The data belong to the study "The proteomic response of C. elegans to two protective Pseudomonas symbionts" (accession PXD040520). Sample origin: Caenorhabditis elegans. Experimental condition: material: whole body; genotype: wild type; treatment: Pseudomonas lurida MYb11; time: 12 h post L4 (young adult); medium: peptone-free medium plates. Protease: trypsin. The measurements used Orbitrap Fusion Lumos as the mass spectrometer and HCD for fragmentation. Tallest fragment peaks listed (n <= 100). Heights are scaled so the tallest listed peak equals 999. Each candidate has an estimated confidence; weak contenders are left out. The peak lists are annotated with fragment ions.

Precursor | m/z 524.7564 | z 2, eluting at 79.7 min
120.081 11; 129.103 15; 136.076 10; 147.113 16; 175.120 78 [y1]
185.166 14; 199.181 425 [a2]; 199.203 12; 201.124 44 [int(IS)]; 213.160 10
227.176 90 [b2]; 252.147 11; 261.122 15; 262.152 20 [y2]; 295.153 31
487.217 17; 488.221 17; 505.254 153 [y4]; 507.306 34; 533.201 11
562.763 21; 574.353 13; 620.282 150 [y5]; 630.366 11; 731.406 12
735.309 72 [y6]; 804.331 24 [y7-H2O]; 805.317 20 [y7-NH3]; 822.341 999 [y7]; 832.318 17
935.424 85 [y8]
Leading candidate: LISDDGWSR
Confidence: almost certain
PTMs: none
Elemental formula: C45H69N13O16
Bonds covered: 7 of 8
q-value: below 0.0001
Precursor neutral mass: 1047.498 Da